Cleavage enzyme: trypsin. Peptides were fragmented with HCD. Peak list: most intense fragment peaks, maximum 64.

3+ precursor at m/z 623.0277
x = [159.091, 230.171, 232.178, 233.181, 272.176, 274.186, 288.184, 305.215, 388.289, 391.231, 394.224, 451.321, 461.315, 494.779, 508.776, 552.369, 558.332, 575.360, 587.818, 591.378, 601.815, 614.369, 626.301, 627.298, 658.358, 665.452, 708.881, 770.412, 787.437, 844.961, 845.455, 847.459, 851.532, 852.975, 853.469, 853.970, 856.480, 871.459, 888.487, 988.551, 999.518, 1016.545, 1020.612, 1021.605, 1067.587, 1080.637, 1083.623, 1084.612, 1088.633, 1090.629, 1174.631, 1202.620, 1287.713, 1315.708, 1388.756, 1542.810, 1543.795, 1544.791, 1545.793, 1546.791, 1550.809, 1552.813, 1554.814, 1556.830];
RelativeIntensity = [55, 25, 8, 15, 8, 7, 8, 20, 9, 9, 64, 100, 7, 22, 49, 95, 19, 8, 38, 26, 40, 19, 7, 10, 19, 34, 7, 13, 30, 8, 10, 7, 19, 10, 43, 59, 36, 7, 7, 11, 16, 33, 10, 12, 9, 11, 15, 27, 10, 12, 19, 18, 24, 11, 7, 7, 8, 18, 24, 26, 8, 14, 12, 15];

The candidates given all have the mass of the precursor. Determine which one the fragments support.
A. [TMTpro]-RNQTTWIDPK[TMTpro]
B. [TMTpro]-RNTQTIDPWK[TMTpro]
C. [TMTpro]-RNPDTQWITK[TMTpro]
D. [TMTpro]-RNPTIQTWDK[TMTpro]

(C)
Matched b and y fragment ions: 5 for A, 5 for B, 18 for C and 7 for D.

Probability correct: 0.99
Matched peaks:
* 159.091 = imm(W)
* 288.184 = b2++
* 305.215 = whole tag
* 394.224 = b4++
* 451.321 = y1
* 461.315 = b1
* 508.776 = b6++
* 552.369 = y2
* 558.332 = b2-NH3
* 575.360 = b2
* 601.815 = b7++
* 658.358 = b8++
* 665.452 = y3
* 708.881 = b9++
* 770.412 = b4-NH3
* 787.437 = b4
* 851.532 = y4
* 871.459 = b5-NH3
* 888.487 = b5
* 988.551 = a6
* 999.518 = b6-NH3
* 1016.545 = b6
* 1080.637 = y6
* 1174.631 = a7
* 1202.620 = b7
* 1287.713 = a8
* 1315.708 = b8
* 1388.756 = y9-H2O